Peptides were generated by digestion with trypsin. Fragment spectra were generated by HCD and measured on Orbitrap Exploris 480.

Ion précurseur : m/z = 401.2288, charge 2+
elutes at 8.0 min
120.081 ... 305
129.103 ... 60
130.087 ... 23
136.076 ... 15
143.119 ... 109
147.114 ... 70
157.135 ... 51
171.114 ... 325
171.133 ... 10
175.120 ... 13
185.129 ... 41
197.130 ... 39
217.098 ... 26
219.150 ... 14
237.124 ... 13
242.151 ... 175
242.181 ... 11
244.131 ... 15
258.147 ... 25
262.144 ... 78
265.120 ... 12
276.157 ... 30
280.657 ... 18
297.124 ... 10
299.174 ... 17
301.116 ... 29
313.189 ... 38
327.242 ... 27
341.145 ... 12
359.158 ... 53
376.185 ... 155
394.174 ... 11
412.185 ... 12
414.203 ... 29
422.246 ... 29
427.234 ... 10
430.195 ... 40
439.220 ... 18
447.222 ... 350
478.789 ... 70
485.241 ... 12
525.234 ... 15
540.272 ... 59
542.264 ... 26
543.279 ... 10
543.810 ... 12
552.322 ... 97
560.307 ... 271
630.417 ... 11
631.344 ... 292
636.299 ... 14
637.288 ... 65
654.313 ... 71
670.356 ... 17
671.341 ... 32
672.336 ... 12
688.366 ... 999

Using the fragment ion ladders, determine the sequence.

The precursor m/z of 401.2288 at charge 2+ translates to a neutral mass of 800.443 Da.

Reading from the C-terminal end, the y series starts at water plus a proton (19.018):
y1 147.114: +128.096 = K
y2 262.144: +115.030 = D
y3 376.185: +114.041 = N
y4 447.222: +71.037 = A
y5 560.307: +113.085 = L/I
y6 631.344: +71.037 = A
y7 688.366: +57.022 = G
Intact peptide (MH+) less the final y ion: 113.08 = L/I

For the b series, read from the N-terminus and start from a proton (1.007):
b2 171.114: +170.107 = a gap, perhaps A + V, or G + L/I
b3 242.151: +71.037 = A

Match: LGALANDK, calculated mass 800.439 Da. The mass differences alone cannot distinguish L from I.

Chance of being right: 99%
What each peak is: 147.114 = y1, 262.144 = y2, 376.185 = y3, 447.222 = y4, 560.307 = y5, 280.657 = y5^2+, 631.344 = y6, 688.366 = y7, 171.114 = b2, 242.151 = b3, 129.103 = y1-18, 130.087 = y1-17, 244.131 = y2-18, 359.158 = y3-17, 430.195 = y4-17, 543.279 = y5-17, 670.356 = y7-18, 671.341 = y7-17, 143.119 = a2, 157.135 = int. AL-28, 185.129 = int. AL, 299.174 = int. LAN, 301.116 = int. AND, 313.189 = int. GALA, 414.203 = int. LAND